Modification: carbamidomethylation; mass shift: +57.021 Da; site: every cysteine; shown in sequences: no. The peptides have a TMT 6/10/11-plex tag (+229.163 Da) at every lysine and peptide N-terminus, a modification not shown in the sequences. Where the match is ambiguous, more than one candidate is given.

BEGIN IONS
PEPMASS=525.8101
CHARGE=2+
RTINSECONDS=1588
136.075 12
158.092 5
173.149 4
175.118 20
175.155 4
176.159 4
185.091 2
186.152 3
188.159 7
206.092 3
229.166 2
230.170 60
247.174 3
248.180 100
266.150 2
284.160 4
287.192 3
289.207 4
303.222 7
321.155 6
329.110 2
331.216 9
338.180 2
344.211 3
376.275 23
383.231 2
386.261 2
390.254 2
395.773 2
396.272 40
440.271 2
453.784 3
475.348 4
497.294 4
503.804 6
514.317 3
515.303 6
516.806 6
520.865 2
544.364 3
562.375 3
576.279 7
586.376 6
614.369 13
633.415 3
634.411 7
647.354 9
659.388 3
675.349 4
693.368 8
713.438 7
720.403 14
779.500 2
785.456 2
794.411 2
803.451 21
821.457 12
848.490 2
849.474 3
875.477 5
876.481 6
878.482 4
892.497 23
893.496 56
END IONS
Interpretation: TPSVVYR, probability 98%
Molecular formula: C45[13C]4H80N11[15N]O13
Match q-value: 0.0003
Source protein: HEAT repeat-containing protein 5A (HEATR5A, Q86XA9)
Protein's organism: Homo sapiens
Order not shown by the fragments: P2-S3
What each peak is: 175.118 = y1; 338.180 = y2; 720.403 = y6; 331.216 = b1; 515.303 = b3; 614.369 = b4; 713.438 = b5; 158.092 = y1-NH3; 321.155 = y2-NH3; 497.294 = b3-H2O; 303.222 = a1; 586.376 = a4; 516.806 = precursor-H2O^2; 136.075 = Imm-Y; 230.170 = tag ion

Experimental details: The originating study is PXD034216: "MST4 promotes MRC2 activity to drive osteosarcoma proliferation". Sample species: Homo sapiens. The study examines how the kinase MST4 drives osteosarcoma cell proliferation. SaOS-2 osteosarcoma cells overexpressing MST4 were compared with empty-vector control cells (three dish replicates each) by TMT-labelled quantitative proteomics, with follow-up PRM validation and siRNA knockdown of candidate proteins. Cell pellets lysed in SDT buffer, FASP trypsin digestion, TMT 6-plex labelling, high-pH reverse-phase fractionation, nanoLC C18 separation, Orbitrap data-dependent top10 HCD acquisition in positive mode. The protein sample was treated with trypsin for digestion. The spectra come from Orbitrap Fusion, and fragmentation was by HCD.